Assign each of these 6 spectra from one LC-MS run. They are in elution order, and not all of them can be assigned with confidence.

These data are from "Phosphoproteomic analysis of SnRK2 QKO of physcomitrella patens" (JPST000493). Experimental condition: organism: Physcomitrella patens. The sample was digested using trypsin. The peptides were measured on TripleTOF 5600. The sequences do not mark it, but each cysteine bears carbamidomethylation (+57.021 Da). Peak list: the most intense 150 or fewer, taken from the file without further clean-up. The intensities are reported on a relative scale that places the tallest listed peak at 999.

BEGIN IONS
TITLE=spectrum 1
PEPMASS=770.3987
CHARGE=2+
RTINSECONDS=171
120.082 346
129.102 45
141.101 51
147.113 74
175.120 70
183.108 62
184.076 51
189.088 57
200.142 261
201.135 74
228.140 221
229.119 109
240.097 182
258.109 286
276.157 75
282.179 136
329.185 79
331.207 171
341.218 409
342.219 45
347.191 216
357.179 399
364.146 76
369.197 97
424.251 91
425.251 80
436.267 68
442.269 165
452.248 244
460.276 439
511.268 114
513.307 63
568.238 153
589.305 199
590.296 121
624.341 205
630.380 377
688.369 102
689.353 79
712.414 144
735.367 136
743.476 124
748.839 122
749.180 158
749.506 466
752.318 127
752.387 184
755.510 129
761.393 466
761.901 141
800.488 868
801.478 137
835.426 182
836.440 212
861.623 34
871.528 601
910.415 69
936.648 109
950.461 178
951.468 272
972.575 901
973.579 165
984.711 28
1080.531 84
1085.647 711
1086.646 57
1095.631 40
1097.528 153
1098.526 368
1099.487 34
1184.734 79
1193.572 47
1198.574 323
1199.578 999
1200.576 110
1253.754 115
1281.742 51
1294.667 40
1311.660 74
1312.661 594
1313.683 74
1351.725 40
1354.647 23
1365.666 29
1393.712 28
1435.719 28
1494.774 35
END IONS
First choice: TSS(+79.97)VLTAGLGILAEK (highly likely)
Assignments: 129.10 y1-H2O, 147.11 y1, 189.09 b2, 258.11 b3-H3PO4, 276.16 y2, 329.19 y3-H2O, 347.19 y3, 357.18 b4-H3PO4, 436.27 y9++, 442.27 y4-H2O, 460.28 y4, 568.24 b5, 630.38 y6, 743.48 y7, 761.39 precursor-H2O++, 761.90 precursor-H2O++ iso1, 800.49 y8, 871.53 y9, 910.42 b9, 972.58 y10, 973.58 y10 iso1, 1080.53 b11, 1085.65 y11, 1086.65 y11 iso1, 1095.63 b12-H3PO4, 1184.73 y12, 1253.75 y13-H3PO4, 1351.73 y13, 1393.71 b14
Probable second peptide in the scan: NLLTFDFVEEGVR, charge 2, m/z 769.90; its peaks: 175.12 y1, 331.21 y3, 341.22 b3, 688.37 y6, 950.46 y8, 1097.53 y9, 1198.57 y10, 1311.66 y11

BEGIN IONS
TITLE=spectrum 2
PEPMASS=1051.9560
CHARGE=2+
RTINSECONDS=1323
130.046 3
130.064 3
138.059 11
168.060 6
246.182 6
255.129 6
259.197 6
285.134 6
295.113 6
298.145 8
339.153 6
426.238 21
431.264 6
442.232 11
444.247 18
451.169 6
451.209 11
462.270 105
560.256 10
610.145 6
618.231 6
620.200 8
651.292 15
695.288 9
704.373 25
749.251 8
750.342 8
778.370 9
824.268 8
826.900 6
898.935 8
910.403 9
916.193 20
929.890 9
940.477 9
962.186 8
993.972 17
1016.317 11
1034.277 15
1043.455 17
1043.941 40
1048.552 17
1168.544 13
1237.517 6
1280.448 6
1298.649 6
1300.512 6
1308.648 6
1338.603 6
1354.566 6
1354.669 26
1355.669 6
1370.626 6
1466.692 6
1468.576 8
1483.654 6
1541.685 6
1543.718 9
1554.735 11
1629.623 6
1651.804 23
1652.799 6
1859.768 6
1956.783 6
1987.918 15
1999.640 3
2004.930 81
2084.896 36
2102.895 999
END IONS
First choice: (+42.01)-GANS(+79.97)PAEGELDHVSGENAVK (about even)
Assignments: 246.18 y2, 431.26 y4, 620.20 b6, 651.29 b13-H3PO4++, 749.25 b7, 940.48 y9, 1043.46 precursor-NH3++, 1354.67 y13, 1355.67 y13 iso1, 1466.69 y14-NH3, 1468.58 b14-H2O, 1554.74 y15, 1651.80 y16, 1652.80 y16 iso1, 1956.78 b19, 2102.90 precursor

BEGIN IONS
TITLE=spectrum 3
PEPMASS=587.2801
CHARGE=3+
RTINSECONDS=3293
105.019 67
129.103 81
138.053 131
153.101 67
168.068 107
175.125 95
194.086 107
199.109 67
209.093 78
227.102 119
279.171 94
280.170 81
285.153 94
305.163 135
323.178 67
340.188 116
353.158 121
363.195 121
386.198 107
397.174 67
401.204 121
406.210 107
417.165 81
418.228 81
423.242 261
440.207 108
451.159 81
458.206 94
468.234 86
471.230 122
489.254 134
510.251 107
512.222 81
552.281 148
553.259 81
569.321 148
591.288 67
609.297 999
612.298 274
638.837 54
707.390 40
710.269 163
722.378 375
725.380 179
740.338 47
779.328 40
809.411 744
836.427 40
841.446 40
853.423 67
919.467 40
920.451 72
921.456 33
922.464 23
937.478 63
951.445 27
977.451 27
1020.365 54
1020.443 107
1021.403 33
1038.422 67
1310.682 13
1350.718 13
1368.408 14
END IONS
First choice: SKS(+79.97)TPELQSLGETFR (about even); SKST(+79.97)PELQSLGETFR (less likely); S(+79.97)KSTPELQSLGETFR (less likely)
Localization is not certain.
Assignments for the leading candidate: 199.11 b2-NH3, 209.09 PE-H2O internal, 227.10 PE internal, 285.15 b3-H3PO4, 305.16 y2-NH3, 340.19 PEL internal, 363.20 b7-H3PO4++, 386.20 b4-H3PO4, 401.20 LGET internal, 406.21 y3-NH3, 423.24 y3, 552.28 y4, 591.29 y5-H2O, 609.30 y5, 612.30 b6-H3PO4, 638.84 y11++, 710.27 b6, 722.38 y6, 725.38 b7-H3PO4, 809.41 y7, 919.47 y8-H2O, 920.45 y8-NH3, 921.46 y8-NH3 iso1, 922.46 y8-NH3 iso2, 937.48 y8, 1020.44 b9-H2O

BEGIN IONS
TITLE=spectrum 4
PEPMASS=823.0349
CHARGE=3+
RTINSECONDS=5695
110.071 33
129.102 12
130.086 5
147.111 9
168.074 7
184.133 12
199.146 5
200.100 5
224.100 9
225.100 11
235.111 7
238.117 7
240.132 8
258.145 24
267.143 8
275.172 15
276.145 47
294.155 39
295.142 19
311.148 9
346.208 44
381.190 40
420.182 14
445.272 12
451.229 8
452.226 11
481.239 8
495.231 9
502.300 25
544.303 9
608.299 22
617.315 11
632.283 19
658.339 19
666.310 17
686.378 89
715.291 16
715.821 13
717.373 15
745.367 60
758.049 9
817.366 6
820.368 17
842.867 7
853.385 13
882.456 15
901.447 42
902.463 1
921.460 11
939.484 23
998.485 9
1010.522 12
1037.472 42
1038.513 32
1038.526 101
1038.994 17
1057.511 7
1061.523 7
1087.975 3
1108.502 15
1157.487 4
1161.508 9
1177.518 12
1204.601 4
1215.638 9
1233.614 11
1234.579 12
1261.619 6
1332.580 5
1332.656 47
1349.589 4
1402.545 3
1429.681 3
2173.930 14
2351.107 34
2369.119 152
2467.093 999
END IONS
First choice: GVHSGGHLGVHPGS(+79.97)APSS(+79.97)PSGVAQK (highly likely)
Assignments: 110.07 Imm-H, 129.10 a2, 130.09 y1-NH3, 147.11 y1, 258.15 y2-NH3, 275.17 y2, 276.15 b3-H2O, 294.16 b3, 346.21 y3, 381.19 b4, 445.27 y4, 451.23 b10++, 495.23 b6, 502.30 y5, 632.28 b7, 666.31 y14-H3PO4++, 686.38 y7, 715.29 y14++, 715.82 b15++, 717.37 a8, 745.37 b8, 817.37 precursor-NH3+++, 853.39 y8, 901.45 b10, 939.48 y10-H3PO4, 1010.52 y11-H3PO4, 1037.47 y10, 1038.53 b11, 1087.98 b23-H2O++, 1108.50 y11, 1177.52 y12-H3PO4, 1261.62 b14-H3PO4, 1332.66 b15-H3PO4, 1429.68 b16-H3PO4, 2173.93 y22, 2467.09 precursor

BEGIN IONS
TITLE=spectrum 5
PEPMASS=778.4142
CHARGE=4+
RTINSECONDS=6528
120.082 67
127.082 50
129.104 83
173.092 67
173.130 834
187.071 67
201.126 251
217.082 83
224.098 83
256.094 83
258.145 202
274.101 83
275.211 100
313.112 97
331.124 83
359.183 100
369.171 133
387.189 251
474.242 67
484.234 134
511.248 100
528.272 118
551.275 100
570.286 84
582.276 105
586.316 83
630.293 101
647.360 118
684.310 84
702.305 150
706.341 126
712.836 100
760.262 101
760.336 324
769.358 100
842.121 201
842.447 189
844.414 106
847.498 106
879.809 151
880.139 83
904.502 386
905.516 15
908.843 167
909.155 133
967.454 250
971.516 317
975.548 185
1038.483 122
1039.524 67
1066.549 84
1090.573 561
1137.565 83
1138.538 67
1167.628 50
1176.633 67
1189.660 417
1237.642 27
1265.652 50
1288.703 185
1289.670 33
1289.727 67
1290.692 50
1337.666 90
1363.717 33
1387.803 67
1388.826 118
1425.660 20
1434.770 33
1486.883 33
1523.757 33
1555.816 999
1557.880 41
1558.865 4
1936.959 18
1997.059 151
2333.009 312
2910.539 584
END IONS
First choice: SLGESIATAAAAAHSGSAAVVVVDAGSLSDAVKK (almost certain)
Assignments: 129.10 y1-H2O, 173.09 AT internal, 173.13 a2, 187.07 GE internal, 201.13 b2, 217.08 ES internal, 258.15 b3, 275.21 y2, 331.12 DAGS internal, 369.17 b4-H2O, 387.19 b4, 586.32 y12-H2O++, 647.36 y6, 842.12 y28+++, 847.50 y8, 879.81 y29+++, 880.14 y29+++ iso1, 904.50 y9, 975.55 y10, 1090.57 y11, 1167.63 y26-H2O++, 1176.63 y26++, 1189.66 y12, 1288.70 y13, 1387.80 y14, 1555.82 precursor++, 1557.88 y16, 1997.06 y21, 2910.54 y32

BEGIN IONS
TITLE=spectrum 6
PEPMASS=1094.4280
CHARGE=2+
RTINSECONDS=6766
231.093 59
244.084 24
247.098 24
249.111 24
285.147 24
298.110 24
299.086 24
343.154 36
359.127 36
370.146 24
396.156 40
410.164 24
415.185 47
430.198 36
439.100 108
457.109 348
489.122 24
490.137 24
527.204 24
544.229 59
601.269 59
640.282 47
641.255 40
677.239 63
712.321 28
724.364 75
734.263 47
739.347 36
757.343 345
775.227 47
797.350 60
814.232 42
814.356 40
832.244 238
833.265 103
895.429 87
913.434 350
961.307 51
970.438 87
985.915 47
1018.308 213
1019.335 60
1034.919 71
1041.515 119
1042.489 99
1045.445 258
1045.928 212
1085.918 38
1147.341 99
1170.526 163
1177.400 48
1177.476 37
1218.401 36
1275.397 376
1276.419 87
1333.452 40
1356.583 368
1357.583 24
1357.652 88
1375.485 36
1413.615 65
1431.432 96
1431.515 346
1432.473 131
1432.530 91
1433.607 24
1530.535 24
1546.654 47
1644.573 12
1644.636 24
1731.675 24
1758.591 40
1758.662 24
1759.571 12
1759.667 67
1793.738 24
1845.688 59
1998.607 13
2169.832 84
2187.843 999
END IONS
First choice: QDVSGGGGVGVGAEGEGPS(+79.97)DM(+15.99)ET (more likely than not); QDVSGGGGVGVGAEGEGPSDM(+15.99)ET(+79.97) (less likely)
Localization is not certain.
Assignments for the leading candidate: 231.09 y2-H2O, 249.11 y2, 430.20 b4, 527.20 b6-NH3, 544.23 b6, 601.27 b7, 641.26 b8-NH3, 677.24 y6-H3PO4, 734.26 y7-H3PO4, 739.35 b9-H2O, 757.34 b9, 775.23 y6, 797.35 b10-NH3, 814.23 y7-H2O, 814.36 b10, 832.24 y7, 895.43 b11-H2O, 913.43 b11, 1018.31 y9, 1041.52 b13, 1045.45 precursor-H3PO4++, 1085.92 precursor-NH3++, 1147.34 y10, 1170.53 b14, 1218.40 y11, 1275.40 y12, 1356.58 b16, 1357.58 b16 iso1, 1413.62 b17, 1431.52 y14, 1432.53 y14 iso1, 1546.65 y17-H3PO4, 1644.64 y17, 1758.66 y19, 1845.69 y20, 2187.84 precursor